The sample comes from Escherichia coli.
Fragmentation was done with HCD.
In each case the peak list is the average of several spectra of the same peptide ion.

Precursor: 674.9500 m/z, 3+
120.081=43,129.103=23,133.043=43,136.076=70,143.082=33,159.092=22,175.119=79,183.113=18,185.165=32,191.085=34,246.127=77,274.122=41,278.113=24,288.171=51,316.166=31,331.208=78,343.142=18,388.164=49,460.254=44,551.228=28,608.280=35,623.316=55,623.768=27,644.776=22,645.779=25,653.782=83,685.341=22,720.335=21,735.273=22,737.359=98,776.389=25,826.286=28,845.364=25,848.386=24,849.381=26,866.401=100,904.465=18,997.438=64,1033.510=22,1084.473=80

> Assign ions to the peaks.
{"175.12": "y1", "331.21": "y3", "460.25": "y4", "623.32": "y5", "737.36": "y6", "866.40": "y7", "997.44": "y8", "1084.47": "y9", "274.12": "b2", "388.16": "b3", "551.23": "b4", "826.29": "b6", "720.34": "y6-17", "848.39": "y7-18", "849.38": "y7-17", "133.04": "a1", "246.13": "a2", "278.11": "NY internal", "136.08": "Imm-Y"}

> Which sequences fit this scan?
C[Carbamidomethyl]LNYDC[Carbamidomethyl]LSMENYEGVR
Match confidence: 99%
Other candidates: nothing close

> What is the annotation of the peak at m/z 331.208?
m/z 331.208 is due to y3, that is, the last 3 residues (GVR), charge 1+.